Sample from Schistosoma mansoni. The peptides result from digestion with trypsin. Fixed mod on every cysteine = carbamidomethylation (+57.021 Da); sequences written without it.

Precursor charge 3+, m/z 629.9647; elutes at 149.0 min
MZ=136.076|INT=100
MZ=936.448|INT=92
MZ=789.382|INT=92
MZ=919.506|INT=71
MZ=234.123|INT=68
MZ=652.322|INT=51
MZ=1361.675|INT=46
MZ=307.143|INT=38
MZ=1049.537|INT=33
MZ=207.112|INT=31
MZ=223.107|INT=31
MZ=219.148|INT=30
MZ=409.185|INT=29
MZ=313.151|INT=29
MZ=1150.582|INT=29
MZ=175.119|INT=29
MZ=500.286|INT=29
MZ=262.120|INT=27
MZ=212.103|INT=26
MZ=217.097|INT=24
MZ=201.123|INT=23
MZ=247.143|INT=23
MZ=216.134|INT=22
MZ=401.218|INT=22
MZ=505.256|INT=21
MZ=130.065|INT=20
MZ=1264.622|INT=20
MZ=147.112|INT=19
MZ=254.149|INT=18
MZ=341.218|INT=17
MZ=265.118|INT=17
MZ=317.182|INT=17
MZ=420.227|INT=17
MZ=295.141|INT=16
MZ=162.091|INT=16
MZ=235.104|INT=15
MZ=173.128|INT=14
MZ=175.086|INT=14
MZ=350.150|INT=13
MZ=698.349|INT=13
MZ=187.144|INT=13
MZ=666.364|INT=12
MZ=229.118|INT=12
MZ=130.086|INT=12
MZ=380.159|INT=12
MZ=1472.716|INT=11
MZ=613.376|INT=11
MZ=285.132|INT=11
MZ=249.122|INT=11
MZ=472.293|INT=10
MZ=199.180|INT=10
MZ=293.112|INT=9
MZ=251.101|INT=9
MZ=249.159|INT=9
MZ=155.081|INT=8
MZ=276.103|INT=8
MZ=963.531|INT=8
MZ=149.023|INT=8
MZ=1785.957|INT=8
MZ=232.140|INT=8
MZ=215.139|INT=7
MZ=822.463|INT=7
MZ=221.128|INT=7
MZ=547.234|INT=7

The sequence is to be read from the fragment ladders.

The precursor at m/z 629.9647, charge 3+, has a neutral mass of 1886.872 Da.

y series from the C-terminal end, starting value H2O + H+ (19.018):
y1 175.119: +156.101 = R
y2 232.140: +57.021 = G
y4 505.256: +273.116 = a gap, perhaps C(+57.02) + L/I, or S + W
y5 652.322: +147.066 = F
y6 789.382: +137.060 = H
y7 936.448: +147.066 = F
y8 1049.537: +113.089 = L/I
y9 1150.582: +101.045 = T
y10 1264.622: +114.040 = N
y11 1361.675: +97.053 = P
MH+ exceeds the last y ion by 526.20, corresponding to a stretch that the mass alone does not identify

Putting the steps together: [526.20 Da]PNTLFHF[273.116 Da]GR. This is not a full sequence. Any L could be I.

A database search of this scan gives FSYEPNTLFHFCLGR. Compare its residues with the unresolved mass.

FSYE accounts for the 526.20 gap (calc. 526.206).
C(+57.02)L accounts for the 273.116 gap (calc. 273.115).
Its calculated mass is 1886.877 Da, and the precursor gives 1886.872.

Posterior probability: 99%
Peak labels:
175.12 → y(1) +R
232.14 → y(2) +G
505.26 → y(4) +CL
652.32 → y(5) +F
789.38 → y(6) +H
936.45 → y(7) +F
1049.54 → y(8) +L
1150.58 → y(9) +T
1264.62 → y(10) +N
1361.68 → y(11) +P
235.10 → b(2) +FS
1472.72 → y(12)-H2O
217.10 → b(2)-H2O
380.16 → b(3)-H2O
207.11 → a(2)
187.14 → internal TL-CO
212.10 → internal PN
215.14 → internal TL
223.11 → internal SY-CO
251.10 → internal SY
265.12 → internal YE-CO
285.13 → internal FH
293.11 → internal YE
295.14 → internal PNT-H2O
313.15 → internal PNT
136.08 → imm(Y)
Looks chimeric with: NFFVFTSKPGVFVICK, 3+, precursor 630.67. Ions: y(1) 147.11, b(2) 262.12, y(2) 307.14, b(3) 409.19, y(3) 420.23, y(5) 666.36, y(8) 919.51